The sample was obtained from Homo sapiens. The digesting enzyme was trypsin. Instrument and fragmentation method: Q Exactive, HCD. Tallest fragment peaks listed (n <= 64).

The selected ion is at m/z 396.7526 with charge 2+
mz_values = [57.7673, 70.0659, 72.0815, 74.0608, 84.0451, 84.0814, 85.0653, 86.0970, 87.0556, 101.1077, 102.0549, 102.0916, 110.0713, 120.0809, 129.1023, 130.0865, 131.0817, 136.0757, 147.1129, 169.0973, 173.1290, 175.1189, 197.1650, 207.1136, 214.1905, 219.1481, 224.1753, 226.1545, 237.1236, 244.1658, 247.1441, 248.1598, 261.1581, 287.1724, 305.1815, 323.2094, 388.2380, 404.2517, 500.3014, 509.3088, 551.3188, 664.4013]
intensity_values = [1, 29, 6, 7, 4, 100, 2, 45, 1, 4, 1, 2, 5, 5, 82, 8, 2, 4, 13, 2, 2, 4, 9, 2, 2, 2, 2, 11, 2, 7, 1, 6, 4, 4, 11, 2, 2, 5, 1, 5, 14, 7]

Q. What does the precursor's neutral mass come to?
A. The expression (m/z − 1.00728) × 2 evaluates to 791.491 Da.

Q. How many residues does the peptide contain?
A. 7 amino acid residues.

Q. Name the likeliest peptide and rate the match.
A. KIFVGTK
Match confidence: very high, 99%

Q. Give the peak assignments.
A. 72.0815 is immonium V, 74.0608 is immonium T, 84.0814 is immonium K-NH3, 86.0970 is immonium L/I, 101.1077 is a1, 120.0809 is immonium F, 129.1023 is y1-H2O, 130.0865 is y1-NH3, 147.1129 is y1, 214.1905 is a2, 224.1753 is b2-H2O, 248.1598 is y2, 287.1724 is y3-H2O, 305.1815 is y3, 388.2380 is precursor-NH3^2, 404.2517 is y4, 551.3188 is y5, 664.4013 is y6

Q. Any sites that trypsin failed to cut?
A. 1 in total, after K1.

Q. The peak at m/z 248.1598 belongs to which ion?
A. m/z: 248.1598 | Ion: y2 | Description: the last 2 residues (TK), charge 1+

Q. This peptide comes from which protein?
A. Small ribosomal subunit protein eS4, X isoform (RPS4X, P62701), residues 128 to 134.

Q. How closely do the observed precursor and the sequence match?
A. Since the calculated m/z is 396.7525, the error works out to +0.2 ppm.